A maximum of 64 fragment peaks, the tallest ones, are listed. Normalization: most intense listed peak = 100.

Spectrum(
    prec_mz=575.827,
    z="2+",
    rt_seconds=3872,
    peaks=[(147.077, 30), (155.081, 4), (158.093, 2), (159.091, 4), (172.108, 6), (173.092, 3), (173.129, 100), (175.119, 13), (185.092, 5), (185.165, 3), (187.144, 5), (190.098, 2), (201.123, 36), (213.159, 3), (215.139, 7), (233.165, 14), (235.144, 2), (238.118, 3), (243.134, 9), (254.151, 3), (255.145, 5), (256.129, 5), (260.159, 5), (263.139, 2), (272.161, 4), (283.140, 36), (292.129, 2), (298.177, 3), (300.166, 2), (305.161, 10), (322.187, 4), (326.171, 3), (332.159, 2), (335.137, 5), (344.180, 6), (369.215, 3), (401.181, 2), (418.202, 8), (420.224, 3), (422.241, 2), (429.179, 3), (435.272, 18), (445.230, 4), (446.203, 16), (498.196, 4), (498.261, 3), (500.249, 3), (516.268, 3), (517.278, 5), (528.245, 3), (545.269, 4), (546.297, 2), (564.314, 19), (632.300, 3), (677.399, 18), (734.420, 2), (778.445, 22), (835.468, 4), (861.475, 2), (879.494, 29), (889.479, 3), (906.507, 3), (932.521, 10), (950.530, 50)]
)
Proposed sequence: SLATTLEIFR, 0.99
Modifications: none; Molecular formula: C52H87N13O16; Calculated monoisotopic mass: 1149.6394 Da; Explained intensity: 63%; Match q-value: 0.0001; Taxon: Madurella mycetomatis; Neutral mass: 1149.639 Da
Identified fragments:
ion	m/z
internal-AT-H2O	155.081
y1-NH3	158.093
internal-AT	173.092
a2	173.129
y1	175.119
internal-TL-CO	187.144
b2	201.123
internal-TL	215.139
internal-LE	243.134
b3-H2O	254.151
b3	272.161
y2-NH3	305.161
y2	322.187
internal-TLE-H2O	326.171
internal-TLE	344.180
y3	435.272
internal-TTLE	445.230
y4	564.314
y5	677.399
y6	778.445
y7-H2O	861.475
y7	879.494
y8-H2O	932.521
y8	950.530

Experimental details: Sample species: Madurella mycetomatis. The digestion used trypsin. The peptide ions were fragmented by HCD; the mass spectrometer was Q Exactive.